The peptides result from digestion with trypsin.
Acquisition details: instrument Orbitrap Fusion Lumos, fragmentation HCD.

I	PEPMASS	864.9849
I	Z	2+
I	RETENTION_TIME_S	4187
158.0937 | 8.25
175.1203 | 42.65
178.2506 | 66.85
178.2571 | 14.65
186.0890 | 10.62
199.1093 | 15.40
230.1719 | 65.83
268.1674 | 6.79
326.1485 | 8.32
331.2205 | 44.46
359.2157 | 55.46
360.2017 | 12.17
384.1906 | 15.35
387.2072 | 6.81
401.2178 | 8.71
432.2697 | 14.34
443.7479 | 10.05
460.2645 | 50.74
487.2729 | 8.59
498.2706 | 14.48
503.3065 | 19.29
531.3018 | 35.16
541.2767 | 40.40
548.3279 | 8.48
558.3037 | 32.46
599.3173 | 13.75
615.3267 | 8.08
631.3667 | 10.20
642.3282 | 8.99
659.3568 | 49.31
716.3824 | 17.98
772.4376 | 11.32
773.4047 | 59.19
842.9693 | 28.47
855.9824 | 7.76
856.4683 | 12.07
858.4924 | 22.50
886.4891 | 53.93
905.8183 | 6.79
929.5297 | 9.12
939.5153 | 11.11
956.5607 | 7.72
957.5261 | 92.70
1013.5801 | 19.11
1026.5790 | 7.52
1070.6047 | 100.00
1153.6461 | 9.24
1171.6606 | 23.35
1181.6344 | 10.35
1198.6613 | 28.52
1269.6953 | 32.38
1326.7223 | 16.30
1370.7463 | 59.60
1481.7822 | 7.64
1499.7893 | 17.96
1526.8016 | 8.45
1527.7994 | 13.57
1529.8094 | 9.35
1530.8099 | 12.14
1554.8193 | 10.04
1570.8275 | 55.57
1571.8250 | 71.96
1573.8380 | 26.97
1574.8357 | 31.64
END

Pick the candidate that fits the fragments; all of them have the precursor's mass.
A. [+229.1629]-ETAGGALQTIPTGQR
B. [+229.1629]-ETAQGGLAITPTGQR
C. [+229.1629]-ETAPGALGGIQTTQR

B: [+229.1629]-ETAQGGLAITPTGQR.

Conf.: near certain
Labelled peaks: 158.0937 [y1-NH3], 175.1203 [y1], 186.0890 [internal-QG], 199.1093 [internal-TP], 230.1719 [tag ion], 331.2205 [a1], 359.2157 [b1], 360.2017 [y3], 384.1906 [internal-PTGQ], 432.2697 [a2], 460.2645 [b2], 503.3065 [a3], 531.3018 [b3], 541.2767 [y5-NH3], 558.3037 [y5], 631.3667 [a4], 642.3282 [b4-NH3], 659.3568 [b4], 716.3824 [b5], 772.4376 [y7], 773.4047 [b6], 855.9824 [p-H2O++], 856.4683 [p-NH3++], 858.4924 [a7], 886.4891 [b7], 929.5297 [a8], 939.5153 [b8-H2O], 956.5607 [y9], 957.5261 [b8], 1013.5801 [y10], 1070.6047 [b9], 1153.6461 [b10-H2O], 1171.6606 [b10], 1181.6344 [y12-NH3], 1198.6613 [y12], 1269.6953 [y13], 1370.7463 [y14]